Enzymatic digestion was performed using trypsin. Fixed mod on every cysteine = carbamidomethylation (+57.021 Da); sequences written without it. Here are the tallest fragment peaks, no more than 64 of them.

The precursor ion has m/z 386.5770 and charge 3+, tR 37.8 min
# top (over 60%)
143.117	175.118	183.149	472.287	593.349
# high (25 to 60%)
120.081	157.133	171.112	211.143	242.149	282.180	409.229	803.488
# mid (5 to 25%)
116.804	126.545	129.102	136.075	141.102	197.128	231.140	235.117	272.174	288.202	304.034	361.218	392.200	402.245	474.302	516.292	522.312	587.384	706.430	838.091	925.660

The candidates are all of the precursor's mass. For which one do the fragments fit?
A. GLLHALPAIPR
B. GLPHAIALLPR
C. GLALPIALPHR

Option: C; peptide: GLALPIALPHR.

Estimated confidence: 99%
Interpreted peaks: 175.12 = y1; 409.23 = y3; 522.31 = y4; 593.35 = y5; 706.43 = y6; 803.49 = y7; 402.25 = y7^2+; 171.11 = b2; 242.15 = b3; 392.20 = y3-NH3; 143.12 = a2; 183.15 = int(LP-CO); 211.14 = int(LP); 235.12 = int(PH); 282.18 = int(ALP)